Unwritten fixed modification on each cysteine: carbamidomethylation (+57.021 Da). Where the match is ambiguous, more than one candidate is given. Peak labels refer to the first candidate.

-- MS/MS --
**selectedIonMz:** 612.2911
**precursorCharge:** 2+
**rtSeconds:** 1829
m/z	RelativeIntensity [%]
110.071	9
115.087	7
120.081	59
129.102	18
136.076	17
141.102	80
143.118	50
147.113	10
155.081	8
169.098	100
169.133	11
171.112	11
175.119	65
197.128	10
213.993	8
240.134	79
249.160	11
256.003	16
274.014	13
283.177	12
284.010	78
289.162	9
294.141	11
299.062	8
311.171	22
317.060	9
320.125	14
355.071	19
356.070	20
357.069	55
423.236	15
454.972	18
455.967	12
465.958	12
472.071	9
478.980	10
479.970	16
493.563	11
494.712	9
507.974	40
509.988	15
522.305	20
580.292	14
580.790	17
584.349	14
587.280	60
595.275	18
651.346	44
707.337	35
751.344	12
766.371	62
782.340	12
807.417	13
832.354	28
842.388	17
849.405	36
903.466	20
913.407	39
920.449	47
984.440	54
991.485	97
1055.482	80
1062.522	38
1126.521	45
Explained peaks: y1 +R 175.119; y3 +TF 423.236; y4 +V 522.305; y5 +E 651.346; y6 +D 766.371; y7 +M(ox) 913.407; y8 +A 984.440; y9 +A 1055.482; y10 +A 1126.521; b2 +PA 169.098; b3 +A 240.134; b4 +A 311.171; y7-CH4SO 849.405; y8-CH4SO 920.449; y9-CH4SO 991.485; y10-CH4SO 1062.522; a2 141.102; a4 283.177; prec-CH4SO²⁺ 580.292; imm(F) 120.081; prec-CH4SO²⁺ 13C 580.790
Matches:
#1 PAAAM(ox)DEVTFR 0.99
PTMs: oxidation on M5; Formula: C52H82N14O18S; Precursor mass error: +2.0 ppm; Observed mass: 1222.568 Da

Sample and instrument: The sample comes from Homo sapiens. Fragmentation technique: HCD.